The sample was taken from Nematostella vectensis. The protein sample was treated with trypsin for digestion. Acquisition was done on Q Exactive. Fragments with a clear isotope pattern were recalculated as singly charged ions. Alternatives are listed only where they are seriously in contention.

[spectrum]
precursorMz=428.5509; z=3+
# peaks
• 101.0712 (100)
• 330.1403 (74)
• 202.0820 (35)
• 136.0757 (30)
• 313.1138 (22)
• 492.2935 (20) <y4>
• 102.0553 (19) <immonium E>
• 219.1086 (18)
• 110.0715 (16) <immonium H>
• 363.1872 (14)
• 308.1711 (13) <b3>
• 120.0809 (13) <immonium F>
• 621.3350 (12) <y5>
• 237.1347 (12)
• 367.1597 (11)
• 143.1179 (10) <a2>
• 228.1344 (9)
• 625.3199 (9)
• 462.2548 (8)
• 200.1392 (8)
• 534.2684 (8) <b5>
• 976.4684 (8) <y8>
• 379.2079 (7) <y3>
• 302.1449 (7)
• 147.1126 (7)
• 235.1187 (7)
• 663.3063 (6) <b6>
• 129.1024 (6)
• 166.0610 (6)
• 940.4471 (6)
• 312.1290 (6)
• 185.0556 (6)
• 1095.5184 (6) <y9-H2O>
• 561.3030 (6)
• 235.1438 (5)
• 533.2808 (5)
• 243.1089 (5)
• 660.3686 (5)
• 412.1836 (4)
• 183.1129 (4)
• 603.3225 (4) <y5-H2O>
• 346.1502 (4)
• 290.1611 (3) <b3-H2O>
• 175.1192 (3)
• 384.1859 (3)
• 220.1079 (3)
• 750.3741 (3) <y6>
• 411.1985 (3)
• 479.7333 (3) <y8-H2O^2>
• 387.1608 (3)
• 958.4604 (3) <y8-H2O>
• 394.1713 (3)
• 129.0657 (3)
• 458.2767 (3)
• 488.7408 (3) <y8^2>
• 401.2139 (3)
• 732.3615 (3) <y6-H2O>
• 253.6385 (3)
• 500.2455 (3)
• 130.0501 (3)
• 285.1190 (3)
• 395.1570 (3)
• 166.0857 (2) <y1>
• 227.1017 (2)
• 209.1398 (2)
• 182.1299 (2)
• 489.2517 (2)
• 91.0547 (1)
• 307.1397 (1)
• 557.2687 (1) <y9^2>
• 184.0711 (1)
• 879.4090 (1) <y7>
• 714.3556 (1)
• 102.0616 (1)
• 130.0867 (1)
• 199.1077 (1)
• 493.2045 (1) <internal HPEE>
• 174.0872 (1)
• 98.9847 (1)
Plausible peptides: {"AVHPEEELRGF": "high, 99%"}
Chemical formula: C57H86N16O18
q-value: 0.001
Source protein: Vitellogenin (NEMVEDRAFT_v1g205229, A7S177)
Residues: 362-372
Taxon: Nematostella vectensis
Measured neutral mass: 1282.631 Da
Specificity: one end was not made by the enzyme